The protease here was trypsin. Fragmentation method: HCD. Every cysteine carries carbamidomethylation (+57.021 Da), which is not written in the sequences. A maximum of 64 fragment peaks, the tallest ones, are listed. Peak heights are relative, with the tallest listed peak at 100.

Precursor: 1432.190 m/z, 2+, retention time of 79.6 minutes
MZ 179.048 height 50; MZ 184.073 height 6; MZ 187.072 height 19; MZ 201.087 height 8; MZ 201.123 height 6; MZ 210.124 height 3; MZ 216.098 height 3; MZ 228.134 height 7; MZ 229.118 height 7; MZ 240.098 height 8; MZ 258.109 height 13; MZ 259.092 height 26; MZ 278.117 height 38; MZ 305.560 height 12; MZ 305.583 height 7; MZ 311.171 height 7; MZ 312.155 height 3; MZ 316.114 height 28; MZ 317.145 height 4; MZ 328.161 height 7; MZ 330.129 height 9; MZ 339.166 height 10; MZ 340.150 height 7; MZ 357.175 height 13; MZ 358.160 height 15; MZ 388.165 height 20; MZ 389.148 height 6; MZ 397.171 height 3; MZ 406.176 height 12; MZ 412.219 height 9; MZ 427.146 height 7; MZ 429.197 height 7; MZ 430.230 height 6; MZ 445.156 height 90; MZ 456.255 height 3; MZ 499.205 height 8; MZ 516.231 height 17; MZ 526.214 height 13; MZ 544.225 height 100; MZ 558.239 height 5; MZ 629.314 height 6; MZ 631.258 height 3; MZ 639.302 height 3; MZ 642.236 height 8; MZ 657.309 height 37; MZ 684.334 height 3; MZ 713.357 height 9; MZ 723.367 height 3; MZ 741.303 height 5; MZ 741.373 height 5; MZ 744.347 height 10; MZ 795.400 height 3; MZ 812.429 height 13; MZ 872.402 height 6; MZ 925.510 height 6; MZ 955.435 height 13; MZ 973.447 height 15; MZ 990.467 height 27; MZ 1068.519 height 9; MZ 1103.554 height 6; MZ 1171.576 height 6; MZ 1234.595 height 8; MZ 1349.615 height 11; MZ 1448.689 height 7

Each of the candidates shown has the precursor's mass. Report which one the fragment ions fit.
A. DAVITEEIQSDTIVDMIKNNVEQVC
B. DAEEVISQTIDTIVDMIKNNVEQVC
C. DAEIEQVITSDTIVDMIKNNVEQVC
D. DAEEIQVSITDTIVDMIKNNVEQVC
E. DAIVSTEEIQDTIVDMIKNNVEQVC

B
Count of matched b and y ions: 10 for A, 16 for B, 12 for C, 13 for D and 9 for E.

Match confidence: 0.99
Annotated peaks: 179.048 (y1+) | 278.117 (y2+) | 406.176 (y3+) | 990.467 (y8+) | 1103.554 (y9+) | 1234.595 (y10+) | 1349.615 (y11+) | 1448.689 (y12+) | 187.072 (b2+) | 316.114 (b3+) | 445.156 (b4+) | 544.225 (b5+) | 657.309 (b6+) | 744.347 (b7+) | 872.402 (b8+) | 973.447 (b9+) | 388.165 (y3-H2O+) | 389.148 (y3-NH3+) | 427.146 (b4-H2O+) | 526.214 (b5-H2O+) | 639.302 (b6-H2O+) | 955.435 (b9-H2O+) | 1068.519 (b10-H2O+) | 516.231 (a5+) | 629.314 (a6+) | 201.087 (AE internal) | 201.123 (IS internal) | 216.098 (SQ internal) | 228.134 (QV internal) | 229.118 (EV internal) | 240.098 (EQ-H2O internal) | 258.109 (EQ internal) | 259.092 (EE internal) | 317.145 (SQT internal) | 328.161 (NNV internal) | 330.129 (AEE internal) | 339.166 (VEQ-H2O internal) | 340.150 (EEV-H2O internal) | 357.175 (VEQ internal) | 358.160 (EEV internal) | 429.197 (AEEV internal) | 430.230 (ISQT internal) | 456.255 (KNNV internal)